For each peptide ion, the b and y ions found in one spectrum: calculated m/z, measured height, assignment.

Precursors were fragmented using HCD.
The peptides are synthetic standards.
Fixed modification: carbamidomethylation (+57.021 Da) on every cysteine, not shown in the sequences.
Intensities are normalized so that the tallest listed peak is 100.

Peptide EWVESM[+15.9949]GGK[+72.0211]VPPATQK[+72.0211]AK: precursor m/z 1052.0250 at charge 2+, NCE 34
147.113 2 y1
218.150 2 y2
316.129 4 b2
415.198 4 b3
418.266 4 y3
546.325 3 y4
647.372 4 y5
815.462 9 y7
912.515 100 y8
1011.583 10 y9
1092.467 2 b9
1325.742 6 y12
1559.810 2 y14

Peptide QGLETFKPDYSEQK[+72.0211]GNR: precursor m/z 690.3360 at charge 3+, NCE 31
175.119 100 y1
186.087 35 b2
299.171 18 b3
337.683 14 y5++
346.183 84 y3
428.214 18 b4
445.720 9 y7++
527.252 4 y8++
529.262 7 b5
546.299 61 y4
584.765 9 y9++
633.291 52 y10++
633.804 14 b11++
674.358 59 y5
697.339 50 y11++
698.325 12 b12++
770.873 10 y12++
803.401 28 y6
821.397 19 y13++
862.412 29 b14++
885.918 20 y14++
890.433 85 y7
942.460 14 y15++
970.971 4 y16++
1168.523 2 y9
1266.600 3 b11

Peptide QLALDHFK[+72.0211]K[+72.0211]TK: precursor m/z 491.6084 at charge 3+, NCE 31
147.113 29 y1
242.150 4 b2
248.160 15 y2
313.187 5 b3
324.700 1 y4++
398.234 3 y5++
426.271 1 b4
448.277 23 y3
466.764 37 y6++
524.277 57 y7++
580.819 49 y8++
616.338 100 y9++
648.393 27 y4
663.856 1 b10++
672.880 12 y10++
795.461 40 y5
825.425 1 b7
932.520 1 y6
1025.542 1 b8
1047.547 3 y7
1160.631 2 y8
1231.668 1 y9

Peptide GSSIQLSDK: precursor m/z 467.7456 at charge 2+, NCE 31
145.061 33 b2
147.113 100 y1
232.093 29 b3
262.140 33 y2
295.661 1 y5++
345.177 20 b4
349.172 35 y3
352.203 8 y6++
395.719 1 y7++
439.235 25 y8++
462.256 27 y4
473.235 2 b5
590.314 40 y5
703.398 36 y6
790.430 27 y7

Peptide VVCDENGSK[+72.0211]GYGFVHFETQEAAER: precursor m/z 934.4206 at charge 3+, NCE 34
175.119 33 y1
199.144 24 b2
304.162 5 y2
375.199 11 y3
446.236 21 y4
575.278 10 y5
609.281 31 y10++
658.815 5 y11++
703.337 15 y6
732.349 6 y12++
760.860 26 y13++
804.385 38 y7
842.392 13 y14++
870.902 41 y15++
933.427 55 y8
970.961 27 y16++
1014.477 23 y17++
1042.987 35 y18++
1080.496 86 y9
1100.009 32 y19++
1164.530 18 y20++
1217.555 100 y10
1222.043 22 y21++
1316.623 32 y11
1463.691 11 y12
1520.713 28 y13
1683.776 6 y14
1740.798 20 y15

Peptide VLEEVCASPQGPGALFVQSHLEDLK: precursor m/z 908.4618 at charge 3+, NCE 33
147.113 19 y1
213.160 68 b2
260.197 39 y2
342.202 31 b3
375.224 13 y3
471.245 47 b4
504.266 16 y4
570.313 13 b5
608.322 3 y10++
617.350 18 y5
700.383 2 y12++
730.344 6 b6
754.409 18 y6
777.420 15 y14++
801.381 6 b7
805.930 26 y15++
841.441 28 y7
869.960 3 y16++
888.413 5 b8
918.486 100 y17++
962.002 24 y18++
969.500 28 y8
997.521 7 y19++
1068.568 44 y9
1077.536 15 y20++
1127.070 5 y21++
1191.592 3 y22++
1215.637 53 y10
1328.721 29 y11
1399.758 10 y12
1456.779 10 y13
1553.832 34 y14
1610.854 36 y15
1835.965 11 y17

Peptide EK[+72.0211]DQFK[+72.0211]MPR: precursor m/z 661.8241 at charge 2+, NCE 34
175.119 100 y1
272.172 85 y2
330.166 22 b2
403.212 52 y3
603.328 42 y4
750.397 67 y5
878.455 47 y6
993.482 97 y7